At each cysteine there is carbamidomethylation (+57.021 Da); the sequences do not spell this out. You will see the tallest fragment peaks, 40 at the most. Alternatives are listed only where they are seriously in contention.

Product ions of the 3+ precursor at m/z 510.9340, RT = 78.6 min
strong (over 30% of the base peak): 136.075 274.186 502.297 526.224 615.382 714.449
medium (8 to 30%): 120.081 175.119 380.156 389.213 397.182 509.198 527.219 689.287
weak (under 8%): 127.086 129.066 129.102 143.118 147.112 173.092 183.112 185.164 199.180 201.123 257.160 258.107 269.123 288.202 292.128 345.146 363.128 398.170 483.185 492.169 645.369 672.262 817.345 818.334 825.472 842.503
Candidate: (+26.02)-QNQEYQVLLDVR
Reliability: 0.85
Alternatives: anything else (0.15)
Precursor mass error: -2.4 ppm
Backbone bonds with an ion: 10 of 11
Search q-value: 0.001
Interpreted peaks: 274.186 [y2], 136.075 [immonium Y], 615.382 [y5], 526.224 [b4], 502.297 [y4], 714.449 [y6], 175.119 [y1], 389.213 [y3], 509.198 [b4-NH3], 380.156 [b3-NH3], 689.287 [b5], 397.182 [b3], 269.123 [b2], 817.345 [b6], 292.128 [int(YQ)], 672.262 [b5-NH3], 842.503 [y7], 257.160 [y2-NH3], 258.107 [int(QE)], 127.086 [a1]

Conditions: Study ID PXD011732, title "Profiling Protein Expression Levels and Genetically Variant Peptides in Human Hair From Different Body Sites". Derived from Homo sapiens. Digestion protease: trypsin. Recorded with HCD fragmentation (instrument: Q Exactive).